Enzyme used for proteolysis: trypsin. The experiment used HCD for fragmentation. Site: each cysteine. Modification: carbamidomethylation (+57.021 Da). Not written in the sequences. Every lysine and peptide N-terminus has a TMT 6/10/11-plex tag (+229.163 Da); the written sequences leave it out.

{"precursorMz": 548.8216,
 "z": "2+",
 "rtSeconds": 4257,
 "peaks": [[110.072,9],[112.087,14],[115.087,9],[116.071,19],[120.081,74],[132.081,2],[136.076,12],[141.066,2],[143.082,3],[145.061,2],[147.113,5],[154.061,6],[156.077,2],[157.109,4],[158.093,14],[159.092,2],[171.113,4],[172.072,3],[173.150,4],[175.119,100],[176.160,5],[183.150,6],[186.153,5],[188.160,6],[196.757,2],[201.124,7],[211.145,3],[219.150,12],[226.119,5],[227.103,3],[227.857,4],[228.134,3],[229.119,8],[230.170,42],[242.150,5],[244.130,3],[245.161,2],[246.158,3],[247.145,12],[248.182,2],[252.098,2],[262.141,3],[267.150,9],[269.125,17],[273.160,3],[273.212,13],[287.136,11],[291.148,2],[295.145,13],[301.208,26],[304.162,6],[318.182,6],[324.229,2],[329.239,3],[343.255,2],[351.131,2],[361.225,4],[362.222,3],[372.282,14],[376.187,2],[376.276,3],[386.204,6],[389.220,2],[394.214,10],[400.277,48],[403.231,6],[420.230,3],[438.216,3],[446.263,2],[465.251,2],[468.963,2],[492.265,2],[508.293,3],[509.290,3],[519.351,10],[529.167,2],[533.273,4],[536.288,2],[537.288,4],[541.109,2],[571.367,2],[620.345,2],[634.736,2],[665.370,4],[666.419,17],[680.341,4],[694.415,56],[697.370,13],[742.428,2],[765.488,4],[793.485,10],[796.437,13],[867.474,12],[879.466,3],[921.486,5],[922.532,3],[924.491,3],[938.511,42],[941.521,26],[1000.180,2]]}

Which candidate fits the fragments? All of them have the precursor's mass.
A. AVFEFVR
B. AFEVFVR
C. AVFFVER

Option C, AVFFVER. Counting the matched b and y ions gives 6 for A, 4 for B and 10 for C.

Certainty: high, 95%
Identified fragments:
| m/z | ion |
|---|---|
| 175.12 | y1 |
| 120.08 | immonium F |
| 694.42 | b4 |
| 400.28 | b2 |
| 230.17 | intact tag |
| 301.21 | b1 |
| 666.42 | a4 |
| 158.09 | y1-17 |
| 112.09 | immonium R-17 |
| 372.28 | a2 |
| 796.44 | y6 |
| 273.21 | a1 |
| 295.15 | internal-FF |
| 697.37 | y5 |
| 219.15 | internal-VF-28 |
| 247.15 | internal-VF |
| 287.14 | y2-17 |
| 519.35 | a3 |
| 793.49 | b5 |
| 394.21 | internal-VFF |
| 267.15 | internal-FF-28 |
| 229.12 | internal-VE |
| 201.12 | internal-VE-28 |
| 403.23 | y3 |
| 304.16 | y2 |
| 386.20 | y3-17 |
| 157.11 | y1-18 |
| 533.27 | y4-17 |
| 765.49 | a5 |
| 680.34 | y5-17 |
| 922.53 | b6 |
| 376.19 | internal-FVE |